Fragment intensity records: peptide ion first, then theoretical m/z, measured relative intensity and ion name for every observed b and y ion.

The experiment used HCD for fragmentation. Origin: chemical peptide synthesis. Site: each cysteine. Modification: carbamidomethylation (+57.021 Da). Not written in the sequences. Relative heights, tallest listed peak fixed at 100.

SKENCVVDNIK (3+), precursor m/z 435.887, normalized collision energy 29
147.113	23	y1
173.092	3	b3++
216.134	8	b2
230.114	2	b4++
260.197	10	y2
294.671	3	y5++
310.129	15	b5++
359.663	8	b6++
374.240	10	y3
459.220	10	b4
489.267	35	y4
588.335	100	y5
619.250	25	b5
687.404	12	y6
718.319	7	b6

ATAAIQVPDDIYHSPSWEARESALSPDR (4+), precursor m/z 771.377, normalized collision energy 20
173.092	9	b2
175.119	2	y1
244.129	9	b3
315.166	48	b4
428.250	29	b5
551.286	3	y10++
556.309	10	b6
608.959	1	y16+++
655.377	13	b7
663.313	1	y17+++
698.349	1	b13++
701.008	2	y18+++
708.847	1	y12++
739.350	2	y19+++
741.865	1	b14++
745.384	1	y7
752.363	1	y13++
777.693	1	y20+++
800.889	5	y14++
810.044	100	y21+++
843.066	67	y22+++
844.405	9	y15++
867.457	5	b9
885.753	81	y23+++
912.935	3	y16++
923.447	45	y24+++
947.126	16	y25+++
970.805	15	y26+++
991.468	1	b18++
994.466	2	y17++
1004.488	1	y27+++
1030.528	1	y9
1051.009	1	y18++
1214.562	11	y21++
1264.096	1	y22++

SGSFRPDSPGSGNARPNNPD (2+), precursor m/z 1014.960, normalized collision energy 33
231.098	14	y2
232.093	5	b3
345.140	4	y3
535.262	22	b5
556.236	10	y5
712.337	2	y6
737.345	21	b15++
747.342	100	b7
783.374	3	y7
825.883	3	y16++
834.374	10	b8
842.893	6	b17++
897.417	3	y8
899.417	5	y17++
899.914	16	b18++
942.933	3	y18++
948.441	11	b19++
954.439	3	y9
1075.480	3	b11
1098.492	4	y11
1195.545	16	y12
1282.577	66	y13
1494.657	18	y15

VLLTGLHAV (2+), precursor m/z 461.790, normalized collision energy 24
118.086	1	y1
189.123	1	y2
213.160	57	b2
326.182	6	y3
326.244	7	b3
355.713	8	y7++
403.250	6	b8++
412.255	3	y8++
427.292	2	b4
496.288	13	y5
597.336	41	y6
710.420	100	y7
734.456	1	b7
805.493	1	b8
823.504	15	y8

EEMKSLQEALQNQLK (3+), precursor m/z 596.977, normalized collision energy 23
147.113	20	y1
259.092	9	b2
260.197	14	y2
315.682	11	y5++
372.224	26	y6++
388.255	4	y3
390.133	5	b3
407.743	11	y7++
423.705	3	b7++
472.264	5	y8++
488.226	13	b8++
502.298	48	y4
523.745	24	b9++
536.293	7	y9++
580.287	9	b10++
630.357	100	y5
636.351	3	y11++
701.338	14	b12++
718.344	7	b6
743.441	89	y6
765.919	61	y13++
814.478	39	y7
821.909	6	b14++
830.440	31	y14++
846.403	7	b7
943.521	31	y8
975.445	3	b8
1046.482	13	b9

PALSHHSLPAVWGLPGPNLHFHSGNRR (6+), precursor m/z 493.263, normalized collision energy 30
169.097	12	b2
175.119	9	y1
282.181	3	b3
314.171	1	b9+++
337.506	1	y8+++
363.691	3	y6++
365.685	6	b7++
413.215	8	y10+++
422.227	15	b8++
437.226	9	y7++
445.566	23	y11+++
464.573	19	y12+++
470.754	12	b9++
496.924	100	y13+++
502.284	1	y4
505.755	16	y8++
506.272	55	b5
555.806	13	b11++
562.297	12	y9++
589.316	12	y5
619.318	13	y10++
643.331	4	b6
648.846	1	b12++
667.845	28	y11++
677.357	30	b13++
696.356	58	y12++
726.375	3	y6
730.363	5	b7
744.882	27	y13++
829.935	3	y15++
843.447	16	b8
1011.537	6	b10
1110.605	4	b11

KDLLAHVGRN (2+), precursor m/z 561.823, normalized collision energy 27
133.061	99	y1
346.183	55	y3
357.213	31	b3
440.262	61	y8++
445.252	33	y4
470.297	45	b4
495.796	49	b9++
497.775	86	y9++
541.334	39	b5
582.311	84	y5
653.348	100	y6
678.393	28	b6
766.432	41	y7
777.462	34	b7
879.516	38	y8
994.543	37	y9